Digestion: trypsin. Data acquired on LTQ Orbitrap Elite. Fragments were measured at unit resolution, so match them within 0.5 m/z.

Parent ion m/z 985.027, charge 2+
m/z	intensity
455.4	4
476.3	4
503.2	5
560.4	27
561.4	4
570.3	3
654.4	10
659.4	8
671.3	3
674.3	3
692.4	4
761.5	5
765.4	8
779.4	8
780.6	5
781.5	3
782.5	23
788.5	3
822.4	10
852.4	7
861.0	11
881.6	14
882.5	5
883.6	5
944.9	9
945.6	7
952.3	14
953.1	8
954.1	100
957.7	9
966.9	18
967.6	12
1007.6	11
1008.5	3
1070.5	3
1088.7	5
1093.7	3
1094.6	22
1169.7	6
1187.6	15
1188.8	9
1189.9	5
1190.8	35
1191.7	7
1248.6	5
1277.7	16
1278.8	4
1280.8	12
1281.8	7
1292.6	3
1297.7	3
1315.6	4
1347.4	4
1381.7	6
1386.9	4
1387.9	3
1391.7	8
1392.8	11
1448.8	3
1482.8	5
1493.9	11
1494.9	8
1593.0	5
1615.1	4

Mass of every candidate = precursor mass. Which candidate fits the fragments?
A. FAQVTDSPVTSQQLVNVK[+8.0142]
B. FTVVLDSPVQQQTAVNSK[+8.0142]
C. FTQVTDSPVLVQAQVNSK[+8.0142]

Candidate C. How many b and y ions match? 2 for A, 5 for B and 18 for C.

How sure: very strong
Fragment assignments:
455.4	y4
476.3	b4
560.4	b5-NH3
561.4	b5-NH3 M+1
654.4	y6
674.3	b6-H2O
692.4	b6
761.5	b7-H2O
765.4	y7-NH3
779.4	b7
780.6	b7 M+1
782.5	y7
861.0	y16^2
881.6	y8
882.5	y8 M+1
1070.5	b10-H2O
1088.7	b10
1093.7	y10
1169.7	b11-H2O
1187.6	b11
1188.8	b11 M+1
1190.8	y11
1191.7	y11 M+1
1277.7	y12
1278.8	y12 M+1
1297.7	b12-H2O
1315.6	b12
1386.9	b13
1387.9	b13 M+1
1392.8	y13
1493.9	y14
1494.9	y14 M+1
1593.0	y15